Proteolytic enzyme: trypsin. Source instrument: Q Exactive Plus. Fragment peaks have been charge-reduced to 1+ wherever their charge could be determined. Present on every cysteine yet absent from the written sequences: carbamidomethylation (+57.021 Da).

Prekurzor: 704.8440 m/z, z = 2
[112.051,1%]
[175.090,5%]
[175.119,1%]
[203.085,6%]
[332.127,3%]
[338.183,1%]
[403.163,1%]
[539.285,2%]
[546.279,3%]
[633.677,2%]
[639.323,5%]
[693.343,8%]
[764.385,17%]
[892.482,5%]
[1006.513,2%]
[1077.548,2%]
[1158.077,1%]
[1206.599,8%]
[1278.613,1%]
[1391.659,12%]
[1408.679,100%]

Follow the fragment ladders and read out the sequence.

The precursor ion at m/z 704.8440 carries charge 2+, so its neutral mass is 1407.673 Da.

y series, reading in from the C-terminus, initial value water plus a proton (19.018):
y1 175.119: +156.101 = R
y2 338.183: +163.064 = Y
y4 546.279: +208.096 = a gap that fits A + H (order open)
y5 693.343: +147.064 = F
y6 764.385: +71.042 = A
y7 892.482: +128.097 = K
y8 1006.513: +114.031 = N
y9 1077.548: +71.035 = A
y10 1206.599: +129.051 = E
From the last y ion to the intact peptide (MH+): 202.08 = a gap that fits A + M, or T + T (order open)

Stepping through the b ions from the N-terminus, beginning from a proton (1.007):
b2 203.085: +202.078 = a gap that fits A + M, or D + S, or T + T (order open)
b3 332.127: +129.042 = E
b4 403.163: +71.036 = A

What the steps support is [202.078 Da]EANKAF[208.096 Da]YR; they leave the rest open.

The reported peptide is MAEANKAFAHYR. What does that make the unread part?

The gap of 202.078 is MA, calculated 202.078.
The gap of 208.096 is AH, calculated 208.096.
Peptide mass: 1407.672 Da (calculated).

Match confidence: 99%
Peak assignments:
- 1408.679: precursor
- 764.385: y_6
- 693.343: y_5
- 1206.599: y_10
- 203.085: b_2
- 639.323: y_11²⁺
- 175.090: a_2
- 892.482: y_7
- 546.279: y_4
- 332.127: b_3
- 539.285: y_9²⁺
- 1077.548: y_9
- 1006.513: y_8
- 175.119: y_1
- 403.163: b_4
- 338.183: y_2